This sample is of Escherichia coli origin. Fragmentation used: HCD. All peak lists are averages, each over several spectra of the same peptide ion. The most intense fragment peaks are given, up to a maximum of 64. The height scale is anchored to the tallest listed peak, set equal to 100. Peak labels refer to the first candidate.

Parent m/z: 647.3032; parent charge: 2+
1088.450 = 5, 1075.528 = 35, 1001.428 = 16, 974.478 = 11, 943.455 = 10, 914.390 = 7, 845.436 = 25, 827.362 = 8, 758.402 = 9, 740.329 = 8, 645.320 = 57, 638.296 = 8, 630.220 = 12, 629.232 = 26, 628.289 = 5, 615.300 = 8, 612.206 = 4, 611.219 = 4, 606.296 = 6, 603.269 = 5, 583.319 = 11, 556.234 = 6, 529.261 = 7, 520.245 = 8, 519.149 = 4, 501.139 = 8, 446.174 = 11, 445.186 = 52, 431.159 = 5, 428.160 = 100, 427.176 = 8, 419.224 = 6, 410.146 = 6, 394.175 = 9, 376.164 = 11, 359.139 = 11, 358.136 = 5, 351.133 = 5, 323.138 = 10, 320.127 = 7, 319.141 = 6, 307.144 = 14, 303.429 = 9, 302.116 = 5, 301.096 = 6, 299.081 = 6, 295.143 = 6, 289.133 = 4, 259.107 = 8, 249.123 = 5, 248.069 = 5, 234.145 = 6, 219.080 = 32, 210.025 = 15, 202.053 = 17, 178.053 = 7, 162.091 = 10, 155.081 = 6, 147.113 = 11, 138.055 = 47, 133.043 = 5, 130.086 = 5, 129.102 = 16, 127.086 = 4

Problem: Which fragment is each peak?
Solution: 129.102 y1-H2O; 130.086 y1-NH3; 147.113 y1; 155.081 b2-CH4SO; 219.080 b2; 234.145 y2; 302.116 b3-H2O; 320.127 b3; 419.224 y4; 431.159 b4-H2O; 529.261 y10-H2O++; 603.269 y11-NH3++; 615.300 precursor-CH4SO++; 628.289 y6-NH3; 638.296 precursor-H2O++; 645.320 y6; 758.402 y7; 845.436 y8; 974.478 y9; 1075.528 y10

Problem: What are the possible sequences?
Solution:
* AM(ox)TESLPENASK: secure

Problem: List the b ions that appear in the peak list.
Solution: b2 and b3.